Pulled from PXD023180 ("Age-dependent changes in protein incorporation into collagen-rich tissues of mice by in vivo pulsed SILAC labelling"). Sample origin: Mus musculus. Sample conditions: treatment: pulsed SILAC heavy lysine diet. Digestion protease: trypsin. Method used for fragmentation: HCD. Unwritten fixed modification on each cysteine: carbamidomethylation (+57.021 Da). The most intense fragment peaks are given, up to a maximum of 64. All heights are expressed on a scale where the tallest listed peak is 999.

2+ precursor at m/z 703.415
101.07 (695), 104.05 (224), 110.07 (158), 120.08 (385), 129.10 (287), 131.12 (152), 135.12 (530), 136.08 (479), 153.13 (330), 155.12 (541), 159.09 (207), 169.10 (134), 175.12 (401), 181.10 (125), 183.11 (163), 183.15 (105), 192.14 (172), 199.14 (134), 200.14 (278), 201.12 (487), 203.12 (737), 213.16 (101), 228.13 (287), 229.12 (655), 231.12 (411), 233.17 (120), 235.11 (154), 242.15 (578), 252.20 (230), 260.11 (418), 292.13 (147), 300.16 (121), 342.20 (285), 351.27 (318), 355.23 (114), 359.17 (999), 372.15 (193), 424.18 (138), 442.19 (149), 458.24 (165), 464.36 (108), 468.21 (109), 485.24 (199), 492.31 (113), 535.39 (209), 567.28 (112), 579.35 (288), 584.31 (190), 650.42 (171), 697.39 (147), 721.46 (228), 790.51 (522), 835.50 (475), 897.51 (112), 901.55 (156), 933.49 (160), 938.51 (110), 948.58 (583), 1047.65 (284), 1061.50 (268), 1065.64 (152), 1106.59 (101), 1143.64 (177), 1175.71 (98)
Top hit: VMQVLNADAIVVK[+6.0201]
Certainty: secure, 99%
Molecular formula: C56[13C]6H110N16O18S
Explained intensity: 43%
Bond coverage: 11 of 12
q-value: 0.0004
Protein match: Staphylococcal nuclease domain-containing protein 1 (Snd1, Q78PY7)
Location: 347-359
Taxon: Mus musculus
Annotated peaks:
mz,ion
153.13,y(1)
252.20,y(2)
351.27,y(3)
464.36,y(4)
535.39,y(5)
650.42,y(6)
721.46,y(7)
835.50,y(8)
948.58,y(9)
1047.65,y(10)
1175.71,y(11)
231.12,b(2)
359.17,b(3)
458.24,b(4)
135.12,y(1)-H2O
579.35,y(11)-H2O++
203.12,a(2)
300.16,int. DAI
372.15,int. NADA
101.07,immonium Q
104.05,immonium M